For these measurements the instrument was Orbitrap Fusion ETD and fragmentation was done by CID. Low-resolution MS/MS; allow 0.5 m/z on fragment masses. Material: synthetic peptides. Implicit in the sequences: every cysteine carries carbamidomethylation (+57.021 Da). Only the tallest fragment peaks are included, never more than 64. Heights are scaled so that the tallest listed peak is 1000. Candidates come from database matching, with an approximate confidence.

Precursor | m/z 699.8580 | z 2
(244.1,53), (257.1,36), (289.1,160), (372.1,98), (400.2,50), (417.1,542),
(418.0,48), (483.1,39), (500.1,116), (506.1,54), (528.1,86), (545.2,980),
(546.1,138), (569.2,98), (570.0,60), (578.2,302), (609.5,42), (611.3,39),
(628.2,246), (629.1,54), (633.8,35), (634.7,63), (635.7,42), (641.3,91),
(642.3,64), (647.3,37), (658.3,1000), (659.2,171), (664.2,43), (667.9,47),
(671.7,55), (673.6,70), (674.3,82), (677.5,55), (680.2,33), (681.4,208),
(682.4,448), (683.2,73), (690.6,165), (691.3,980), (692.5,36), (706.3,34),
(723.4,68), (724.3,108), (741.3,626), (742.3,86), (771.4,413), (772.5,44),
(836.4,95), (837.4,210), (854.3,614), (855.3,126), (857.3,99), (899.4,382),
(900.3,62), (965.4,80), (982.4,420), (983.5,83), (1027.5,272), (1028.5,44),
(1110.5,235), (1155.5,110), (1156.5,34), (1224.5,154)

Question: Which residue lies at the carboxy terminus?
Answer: Arginine, i.e. R.

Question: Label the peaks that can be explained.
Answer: 289.1 = y2 +NR, 417.1 = y3 +Q, 545.2 = y4 +Q, 658.3 = y5 +L, 771.4 = y6 +I, 899.4 = y7 +Q, 1027.5 = y8 +Q, 1155.5 = y9 +Q, 578.2 = y9++, 244.1 = b2 +DQ, 372.1 = b3 +Q, 500.1 = b4 +Q, 628.2 = b5 +Q, 741.3 = b6 +I, 854.3 = b7 +L, 982.4 = b8 +Q, 1110.5 = b9 +Q, 1224.5 = b10 +N, 400.2 = y3-NH3, 528.1 = y4-NH3, 641.3 = y5-NH3, 483.1 = b4-NH3, 611.3 = b5-NH3, 723.4 = b6-H2O, 724.3 = b6-NH3, 836.4 = b7-H2O, 837.4 = b7-NH3, 965.4 = b8-NH3, 690.6 = precursor-H2O++, 418.0 = y3 13C, 546.1 = y4 13C, 629.1 = b5 13C, 659.2 = y5 13C, 742.3 = b6 13C, 772.5 = y6 13C, 855.3 = b7 13C, 900.3 = y7 13C, 983.5 = b8 13C, 1028.5 = y8 13C, 1156.5 = y9 13C

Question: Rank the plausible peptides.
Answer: DQQQQILQQNR - confident